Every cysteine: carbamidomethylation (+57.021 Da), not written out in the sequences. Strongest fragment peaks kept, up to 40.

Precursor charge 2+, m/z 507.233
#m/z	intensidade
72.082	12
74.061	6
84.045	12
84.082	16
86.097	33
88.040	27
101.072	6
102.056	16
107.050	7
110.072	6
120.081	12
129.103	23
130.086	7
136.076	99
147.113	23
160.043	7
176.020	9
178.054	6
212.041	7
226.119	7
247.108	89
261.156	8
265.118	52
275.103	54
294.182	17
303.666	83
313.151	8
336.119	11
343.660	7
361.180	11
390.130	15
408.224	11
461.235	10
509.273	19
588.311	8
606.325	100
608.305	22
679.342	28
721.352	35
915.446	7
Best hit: EYDPTNFK
Confidence in the match: 99%
Chemical formula: C46H64N10O16
Theoretical neutral mass: 1012.4502 Da
Cleavages seen: 6 of 7
Source protein: NADH dehydrogenase [ubiquinone] 1 beta subcomplex subunit 4 (WBGene00304742, A0A8R1ZA05)
Organism: Pristionchus pacificus
Residues whose order the peaks leave open: E1-Y2
Ions assigned:
147.113  y1
294.182  y2
408.224  y3
509.273  y4
606.325  y5
303.666  y5^2
721.352  y6
361.180  y6^2
129.103  y1-H2O
130.086  y1-NH3
588.311  y5-H2O
275.103  b2-H2O
390.130  b3-H2O
102.056  a1
265.118  a2
313.151  int(PTN)
74.061  immonium T
84.045  immonium E-H2O
84.082  immonium K-NH3
88.040  immonium D
120.081  immonium F
136.076  immonium Y

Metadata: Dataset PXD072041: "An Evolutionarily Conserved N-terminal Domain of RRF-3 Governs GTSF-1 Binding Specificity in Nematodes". Species in the dataset: Caenorhabditis briggsae and Pristionchus pacificus. Sample details: material: whole animals (gravid adults); genotype: wild type; treatment: IgG control (rabbit IgG); time: adult; extract: immunoprecipitation. Proteins were digested with trypsin. Which instrument and fragmentation? Q Exactive Plus and HCD.